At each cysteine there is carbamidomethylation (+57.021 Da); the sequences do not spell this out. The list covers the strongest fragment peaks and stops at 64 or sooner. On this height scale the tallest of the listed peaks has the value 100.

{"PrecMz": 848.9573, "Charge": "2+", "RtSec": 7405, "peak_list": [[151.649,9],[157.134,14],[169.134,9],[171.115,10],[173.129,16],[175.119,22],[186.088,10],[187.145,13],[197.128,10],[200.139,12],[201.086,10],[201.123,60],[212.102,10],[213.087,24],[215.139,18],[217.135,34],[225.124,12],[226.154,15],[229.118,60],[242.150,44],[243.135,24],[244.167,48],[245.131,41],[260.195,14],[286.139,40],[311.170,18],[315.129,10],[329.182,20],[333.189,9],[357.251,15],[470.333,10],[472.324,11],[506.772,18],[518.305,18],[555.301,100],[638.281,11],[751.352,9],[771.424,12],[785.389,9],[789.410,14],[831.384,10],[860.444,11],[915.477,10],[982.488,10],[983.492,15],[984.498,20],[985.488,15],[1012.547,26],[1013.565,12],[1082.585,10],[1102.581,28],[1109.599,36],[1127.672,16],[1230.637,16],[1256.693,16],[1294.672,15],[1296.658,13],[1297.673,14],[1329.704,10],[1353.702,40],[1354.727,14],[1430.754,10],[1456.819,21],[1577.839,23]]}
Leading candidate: MIVPFPPGSSPDLIAR, secure, 99%
Molecular formula: C78H125N19O21S; Precursor error: -1.0 ppm; Matched intensity: 27%; Taxon: Cupriavidus metallidurans; Neutral mass: 1695.900 Da
Fragment ions:
175.119 → y1
472.324 → y4
771.424 → y7
915.477 → y9
1012.547 → y10
506.772 → y10(2+)
1109.599 → y11
555.301 → y11(2+)
1353.702 → y13
245.131 → b2
217.135 → a2

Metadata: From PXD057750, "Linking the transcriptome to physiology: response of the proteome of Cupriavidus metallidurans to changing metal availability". Source organism: Cupriavidus metallidurans CH34. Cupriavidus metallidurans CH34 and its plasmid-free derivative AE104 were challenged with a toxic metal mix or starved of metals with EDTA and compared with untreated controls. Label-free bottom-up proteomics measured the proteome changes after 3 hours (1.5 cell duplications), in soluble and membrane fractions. Recorded for this sample: medium: Tris-buffered mineral salt medium with sodium gluconate. Peptides were produced with trypsin as the protease. Tandem mass spectra were obtained on Orbitrap Exploris 480 by means of HCD fragmentation.